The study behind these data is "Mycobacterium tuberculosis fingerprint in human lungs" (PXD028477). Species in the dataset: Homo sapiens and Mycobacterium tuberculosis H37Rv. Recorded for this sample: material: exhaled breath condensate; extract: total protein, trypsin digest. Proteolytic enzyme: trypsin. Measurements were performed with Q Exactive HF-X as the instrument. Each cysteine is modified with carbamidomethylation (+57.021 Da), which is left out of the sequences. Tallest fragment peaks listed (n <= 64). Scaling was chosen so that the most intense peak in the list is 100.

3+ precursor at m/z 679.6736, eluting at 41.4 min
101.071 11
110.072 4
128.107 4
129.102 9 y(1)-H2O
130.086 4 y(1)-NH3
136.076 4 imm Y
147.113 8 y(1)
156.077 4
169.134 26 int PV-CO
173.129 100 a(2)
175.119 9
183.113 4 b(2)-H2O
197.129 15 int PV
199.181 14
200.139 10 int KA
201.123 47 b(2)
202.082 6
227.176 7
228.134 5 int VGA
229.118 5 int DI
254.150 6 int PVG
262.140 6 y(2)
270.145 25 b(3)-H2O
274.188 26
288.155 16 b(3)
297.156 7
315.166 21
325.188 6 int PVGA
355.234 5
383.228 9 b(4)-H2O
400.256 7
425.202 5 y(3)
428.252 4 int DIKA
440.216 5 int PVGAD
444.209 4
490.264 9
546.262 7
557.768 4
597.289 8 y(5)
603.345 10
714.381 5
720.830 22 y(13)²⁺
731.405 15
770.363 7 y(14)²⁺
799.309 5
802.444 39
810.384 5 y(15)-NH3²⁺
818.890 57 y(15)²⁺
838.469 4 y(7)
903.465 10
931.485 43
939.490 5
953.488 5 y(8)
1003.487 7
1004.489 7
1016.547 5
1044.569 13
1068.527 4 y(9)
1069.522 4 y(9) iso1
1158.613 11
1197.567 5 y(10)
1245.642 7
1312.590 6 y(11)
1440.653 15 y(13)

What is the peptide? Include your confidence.
1) TVSLPVGADEDDIKATYDK [confident]

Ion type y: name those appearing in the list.
y1, y2, y3, y5, y7, y8, y9, y10, y11, y13, y14 and y15.

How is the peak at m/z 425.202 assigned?
Assignment for m/z 425.202: y(3), i.e. the last 3 residues (YDK), charge 1+.

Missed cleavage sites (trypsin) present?
Missed cleavage count: 1; located after K14.